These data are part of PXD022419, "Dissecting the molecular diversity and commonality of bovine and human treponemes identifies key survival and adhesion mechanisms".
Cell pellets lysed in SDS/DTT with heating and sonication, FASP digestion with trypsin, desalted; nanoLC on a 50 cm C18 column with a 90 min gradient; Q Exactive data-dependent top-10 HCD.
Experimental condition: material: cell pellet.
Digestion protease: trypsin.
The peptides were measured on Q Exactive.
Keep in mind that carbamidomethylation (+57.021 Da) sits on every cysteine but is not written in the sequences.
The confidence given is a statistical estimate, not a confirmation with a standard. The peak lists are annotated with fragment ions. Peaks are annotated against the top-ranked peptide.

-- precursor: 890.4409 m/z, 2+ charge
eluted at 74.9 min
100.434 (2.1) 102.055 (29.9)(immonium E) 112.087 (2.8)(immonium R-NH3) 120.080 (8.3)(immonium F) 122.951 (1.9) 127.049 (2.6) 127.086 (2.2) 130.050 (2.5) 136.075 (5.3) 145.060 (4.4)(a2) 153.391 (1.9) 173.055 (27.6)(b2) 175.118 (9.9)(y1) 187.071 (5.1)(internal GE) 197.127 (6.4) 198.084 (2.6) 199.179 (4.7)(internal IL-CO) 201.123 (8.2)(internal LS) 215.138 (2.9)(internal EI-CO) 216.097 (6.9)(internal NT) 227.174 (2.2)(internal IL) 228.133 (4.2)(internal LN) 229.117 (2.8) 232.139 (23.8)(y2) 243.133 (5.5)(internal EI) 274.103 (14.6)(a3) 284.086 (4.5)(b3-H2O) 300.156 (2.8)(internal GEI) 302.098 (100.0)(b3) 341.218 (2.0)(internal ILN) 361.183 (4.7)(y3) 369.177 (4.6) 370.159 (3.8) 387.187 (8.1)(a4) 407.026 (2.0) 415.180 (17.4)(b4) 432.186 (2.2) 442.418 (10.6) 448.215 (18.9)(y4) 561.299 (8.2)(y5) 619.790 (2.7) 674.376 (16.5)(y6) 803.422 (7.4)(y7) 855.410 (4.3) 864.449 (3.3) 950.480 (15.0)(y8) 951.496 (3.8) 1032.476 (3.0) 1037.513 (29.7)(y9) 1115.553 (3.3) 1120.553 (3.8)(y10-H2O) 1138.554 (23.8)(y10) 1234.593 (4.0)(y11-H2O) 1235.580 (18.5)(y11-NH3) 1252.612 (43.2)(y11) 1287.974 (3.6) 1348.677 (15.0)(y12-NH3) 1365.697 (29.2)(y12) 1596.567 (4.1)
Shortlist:
* N[+0.9840]GEILNTSFELLSEGR 98%
Matched intensity: 87%
Protein match: Electron transfer flavoprotein subunit alpha (HMPREF9195_00090, A0AA87NNY1)
Precursor neutral mass: 1778.867 Da